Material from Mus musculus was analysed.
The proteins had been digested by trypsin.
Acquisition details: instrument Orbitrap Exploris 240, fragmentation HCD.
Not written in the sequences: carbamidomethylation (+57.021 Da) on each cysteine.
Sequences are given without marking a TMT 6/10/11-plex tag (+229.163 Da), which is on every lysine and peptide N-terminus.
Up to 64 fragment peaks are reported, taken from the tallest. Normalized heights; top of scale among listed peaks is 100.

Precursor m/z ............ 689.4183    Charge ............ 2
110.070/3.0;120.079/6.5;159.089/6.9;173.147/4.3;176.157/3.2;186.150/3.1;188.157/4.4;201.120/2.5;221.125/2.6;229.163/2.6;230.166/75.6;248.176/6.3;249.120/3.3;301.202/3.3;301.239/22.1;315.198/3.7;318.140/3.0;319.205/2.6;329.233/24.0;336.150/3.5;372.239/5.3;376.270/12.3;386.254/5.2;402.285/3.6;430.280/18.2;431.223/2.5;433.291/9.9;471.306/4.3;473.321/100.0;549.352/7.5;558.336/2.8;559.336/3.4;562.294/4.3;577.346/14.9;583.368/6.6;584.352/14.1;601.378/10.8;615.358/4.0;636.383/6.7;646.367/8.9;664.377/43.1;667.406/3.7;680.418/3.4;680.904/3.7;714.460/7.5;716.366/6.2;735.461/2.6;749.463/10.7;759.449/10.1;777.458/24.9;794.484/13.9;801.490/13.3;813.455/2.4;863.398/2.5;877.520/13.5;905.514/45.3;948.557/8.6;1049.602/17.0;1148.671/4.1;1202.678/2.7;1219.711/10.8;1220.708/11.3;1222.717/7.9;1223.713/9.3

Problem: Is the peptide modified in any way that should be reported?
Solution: The answer is no.

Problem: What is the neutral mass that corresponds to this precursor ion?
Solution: From (m/z − 1.00728) × 2 we get 1376.822 Da.

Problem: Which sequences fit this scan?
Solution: VTFSLQPK
Estimated probability: 99%

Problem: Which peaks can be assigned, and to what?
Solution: y1 (376.270), y2 (473.321), y3 (601.378), y4 (714.460), y5 (801.490), y6 (948.557), y7 (1049.602), b1 (329.233), b2 (430.280), b3 (577.346), b4 (664.377), b5 (777.458), b6 (905.514), y3-H2O (583.368), y3-NH3 (584.352), b3-H2O (559.336), b4-H2O (646.367), b5-H2O (759.449), a1 (301.239), a2 (402.285), a3 (549.352), a4 (636.383), a5 (749.463), a6 (877.520), prec-H2O++ (680.418), prec-NH3++ (680.904), int SL (201.120), int TF-CO (221.125), int TF (249.120), int TFS-H2O (318.140), int TFS (336.150), F immonium (120.079), intact tag (230.166)

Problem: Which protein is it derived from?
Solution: von Willebrand factor A domain-containing protein 5A (Vwa5a, Q99KC8), residues 531 to 538; the same sequence is also encoded elsewhere (other genes: 1).

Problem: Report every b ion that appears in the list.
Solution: b1, b2, b3, b4, b5 and b6.